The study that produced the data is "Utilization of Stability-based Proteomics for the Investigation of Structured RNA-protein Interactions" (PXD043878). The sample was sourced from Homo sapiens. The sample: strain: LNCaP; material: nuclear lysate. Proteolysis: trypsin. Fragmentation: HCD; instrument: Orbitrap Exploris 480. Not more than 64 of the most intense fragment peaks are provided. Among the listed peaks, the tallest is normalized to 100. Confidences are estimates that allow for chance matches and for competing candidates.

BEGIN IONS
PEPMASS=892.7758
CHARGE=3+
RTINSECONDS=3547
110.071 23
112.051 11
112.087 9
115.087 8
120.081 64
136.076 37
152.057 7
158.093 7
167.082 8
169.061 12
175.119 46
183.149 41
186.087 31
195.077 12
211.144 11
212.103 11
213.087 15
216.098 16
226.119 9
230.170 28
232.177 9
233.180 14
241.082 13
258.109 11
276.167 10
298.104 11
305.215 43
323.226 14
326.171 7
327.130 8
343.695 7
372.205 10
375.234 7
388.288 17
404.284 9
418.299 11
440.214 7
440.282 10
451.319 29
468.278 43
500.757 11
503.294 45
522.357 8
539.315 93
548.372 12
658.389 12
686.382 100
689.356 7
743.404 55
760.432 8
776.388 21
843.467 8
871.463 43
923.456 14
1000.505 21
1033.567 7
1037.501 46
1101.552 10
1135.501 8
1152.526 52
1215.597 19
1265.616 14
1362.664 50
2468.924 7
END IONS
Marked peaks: 175.119 y1 +R, 276.167 y2 +T, 375.234 y3 +V, 503.294 y4 +Q, 689.356 y6 +AD, 776.388 y7 +S, 923.456 y8 +F, 1037.501 y9 +N, 1152.526 y10 +N[+0.9840], 1265.616 y11 +L, 1362.664 y12 +P, 468.278 b1 +[+304.2071]-Y, 539.315 b2 +A, 686.382 b3 +F, 743.404 b4 +G, 871.463 b5 +Q, 1000.505 b6 +E, 1101.552 b7 +T, 1215.597 b8 +N, 158.093 y1-NH3, 1135.501 y10-NH3, 440.282 a1, 658.389 a3, 843.467 a5, 183.149 int(PL-CO), 186.087 int(GQ), 211.144 int(PL), 216.098 int(TN), 258.109 int(QE), 326.171 int(PLN[+0.9840]), 440.214 int(PLN[+0.9840]N), 112.087 imm(R-NH3), 120.081 imm(F), 136.076 imm(Y), 305.215 cleaved tag
Suggested sequence: [+304.2071]-YAFGQETNVPLN[+0.9840]NFSADQVTR
Confidence: confident, 98%
Also possible: none in contention
Mass error: -3.6 ppm | Intensity explained: 75% | Bond coverage: 19 of 20 | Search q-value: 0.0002 | Protein match: NADH dehydrogenase [ubiquinone] 1 alpha subcomplex subunit 2 (NDUFA2, O43678) | Taxon: Homo sapiens